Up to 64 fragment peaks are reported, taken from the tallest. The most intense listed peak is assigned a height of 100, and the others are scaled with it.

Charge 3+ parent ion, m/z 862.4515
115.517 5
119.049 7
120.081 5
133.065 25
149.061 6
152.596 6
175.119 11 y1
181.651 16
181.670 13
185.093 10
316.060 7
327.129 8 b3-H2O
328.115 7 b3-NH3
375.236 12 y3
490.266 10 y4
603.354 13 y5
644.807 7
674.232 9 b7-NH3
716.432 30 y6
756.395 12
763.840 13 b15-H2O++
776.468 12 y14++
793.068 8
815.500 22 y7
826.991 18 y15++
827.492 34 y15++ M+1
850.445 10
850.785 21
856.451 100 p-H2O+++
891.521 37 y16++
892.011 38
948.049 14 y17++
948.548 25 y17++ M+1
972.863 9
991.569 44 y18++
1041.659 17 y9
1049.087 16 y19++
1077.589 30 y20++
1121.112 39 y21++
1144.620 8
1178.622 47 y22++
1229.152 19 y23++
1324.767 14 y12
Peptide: QTDSGDSLETARPADLLVLLDSLR - 99%
Modifications: none; Formula: C109H185N31O41; Matched intensity: 74%; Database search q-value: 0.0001; Source protein: UPF0749 protein Rv1825 (Rv1825, P9WFG3); Taxon: Mycobacterium tuberculosis; Precursor neutral mass: 2584.333 Da; Order taken from the database: A11-R12, P13-D15, S22-L23

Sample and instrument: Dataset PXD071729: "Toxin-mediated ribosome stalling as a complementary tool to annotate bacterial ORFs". This one is from Mycobacterium tuberculosis H37Rv. Digest: trypsin. Recorded on Orbitrap Eclipse.